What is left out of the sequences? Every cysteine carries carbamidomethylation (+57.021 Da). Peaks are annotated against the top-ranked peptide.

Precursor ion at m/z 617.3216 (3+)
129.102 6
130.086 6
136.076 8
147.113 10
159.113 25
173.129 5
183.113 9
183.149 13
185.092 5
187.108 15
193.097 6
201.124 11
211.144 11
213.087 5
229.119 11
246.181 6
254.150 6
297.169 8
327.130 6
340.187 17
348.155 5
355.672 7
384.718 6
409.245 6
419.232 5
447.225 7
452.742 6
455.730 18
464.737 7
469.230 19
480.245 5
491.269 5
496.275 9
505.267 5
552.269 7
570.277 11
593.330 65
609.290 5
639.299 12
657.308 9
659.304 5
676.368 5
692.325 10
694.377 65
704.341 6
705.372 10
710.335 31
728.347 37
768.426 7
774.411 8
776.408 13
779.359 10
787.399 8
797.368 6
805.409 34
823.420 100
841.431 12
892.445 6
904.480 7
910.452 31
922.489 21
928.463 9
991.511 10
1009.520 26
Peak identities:
147.11 y1+ +K
246.18 y2+ +V
409.25 y3+ +Y
496.28 y4+ +S
593.33 y5+ +P
297.17 y5++
694.38 y6+ +T
823.42 y7+ +E
922.49 y8+ +V
1009.52 y9+ +S
505.27 y9++
211.14 b2+ +PL
340.19 b3+ +E
469.23 b4+ +E
570.28 b5+ +T
657.31 b6+ +S
728.35 b7+ +A
841.43 b8+ +L
928.46 b9+ +S
129.10 y1-H2O+
130.09 y1-NH3+
676.37 y6-H2O+
805.41 y7-H2O+
904.48 y8-H2O+
452.74 y8-H2O++
991.51 y9-H2O+
552.27 b5-H2O+
639.30 b6-H2O+
710.34 b7-H2O+
910.45 b9-H2O+
183.15 a2+
159.11 internal SV-CO
173.13 internal LS-CO
183.11 internal LS-H2O
185.09 internal PS
187.11 internal SV
201.12 internal LS
229.12 internal VE
348.16 internal PSY
447.23 internal PSYV
136.08 imm. Y
Leading candidate: PLEETSALSVETPSYVK (prob. 0.99)
Modifications: none
Monoisotopic mass: 1848.9357 Da
Share of listed intensity explained: 81%
Backbone bonds with an ion: 15 of 16

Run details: The analysed material came from Homo sapiens. The experiment used HCD for fragmentation.